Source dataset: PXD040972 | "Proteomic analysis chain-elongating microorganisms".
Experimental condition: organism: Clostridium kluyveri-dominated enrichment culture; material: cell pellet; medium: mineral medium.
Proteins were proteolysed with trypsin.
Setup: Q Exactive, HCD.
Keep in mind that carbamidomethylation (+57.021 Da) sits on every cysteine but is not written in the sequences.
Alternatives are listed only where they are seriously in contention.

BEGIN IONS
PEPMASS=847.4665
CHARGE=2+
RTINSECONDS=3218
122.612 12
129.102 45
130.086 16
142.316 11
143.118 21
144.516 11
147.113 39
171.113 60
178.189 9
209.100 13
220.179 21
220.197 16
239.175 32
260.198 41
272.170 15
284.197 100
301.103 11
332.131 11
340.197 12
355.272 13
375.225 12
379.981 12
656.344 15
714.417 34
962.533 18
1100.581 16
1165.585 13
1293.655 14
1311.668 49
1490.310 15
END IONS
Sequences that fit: {"VAIVPDHFTPNKDIK": "99%"}
Molecular formula: C78H124N20O22
Theoretical neutral mass: 1692.9199 Da
Error: -0.9 ppm
Explained intensity: 67%
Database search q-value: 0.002
Interpreted peaks:
147.11 y1 +K
260.20 y2 +I
375.23 y3 +D
714.42 y6 +PNK
962.53 y8 +FT
1311.67 y11 +PDH
656.34 y11++
171.11 b2 +VA
284.20 b3 +I
129.10 y1-H2O
130.09 y1-NH3
1293.66 y11-H2O
143.12 a2
340.20 int(PNK)